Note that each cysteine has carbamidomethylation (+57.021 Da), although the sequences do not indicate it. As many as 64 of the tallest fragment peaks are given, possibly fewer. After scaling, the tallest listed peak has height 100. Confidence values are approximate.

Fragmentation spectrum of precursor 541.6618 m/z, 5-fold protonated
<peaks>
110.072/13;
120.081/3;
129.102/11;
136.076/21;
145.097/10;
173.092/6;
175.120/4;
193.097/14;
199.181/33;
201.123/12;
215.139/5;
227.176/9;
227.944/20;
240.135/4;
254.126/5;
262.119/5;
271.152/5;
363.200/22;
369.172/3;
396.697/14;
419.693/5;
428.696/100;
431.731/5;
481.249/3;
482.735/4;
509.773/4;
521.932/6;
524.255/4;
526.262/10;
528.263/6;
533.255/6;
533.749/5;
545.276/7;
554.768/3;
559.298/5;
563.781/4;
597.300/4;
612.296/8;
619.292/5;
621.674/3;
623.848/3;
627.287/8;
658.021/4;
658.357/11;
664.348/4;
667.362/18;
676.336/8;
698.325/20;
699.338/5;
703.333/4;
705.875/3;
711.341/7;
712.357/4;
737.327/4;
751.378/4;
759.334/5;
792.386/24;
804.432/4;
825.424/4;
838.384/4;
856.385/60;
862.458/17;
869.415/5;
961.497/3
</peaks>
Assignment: NRPGN[+0.9840]SLEKEVENM[+15.9949]GAHLNAYSTR
Match confidence: moderate, 80%
Lower-ranked matches: none of these (very low, 20%)
Interpreted peaks:
363.200 → y3
136.076 → immonium Y
110.072 → immonium H
526.262 → y4
627.287 → b6
545.276 → y10++
711.341 → y6
869.415 → b8
254.126 → b2-NH3
271.152 → b2
262.119 → b5-NH3++
597.300 → y5
563.781 → b10++
703.333 → b19+++
175.120 → y1
961.497 → y8
554.768 → b10-H2O++
481.249 → y8++

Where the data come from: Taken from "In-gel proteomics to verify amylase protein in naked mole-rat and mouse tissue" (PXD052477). Species listed for the study: Mus musculus and Heterocephalus glaber. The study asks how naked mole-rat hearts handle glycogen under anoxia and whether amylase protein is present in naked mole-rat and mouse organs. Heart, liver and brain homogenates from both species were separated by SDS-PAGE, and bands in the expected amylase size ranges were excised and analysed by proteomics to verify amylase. Sample details: extract: in-gel tryptic digest. Proteins were proteolysed with trypsin. Acquisition details: instrument Orbitrap Exploris 480, fragmentation HCD.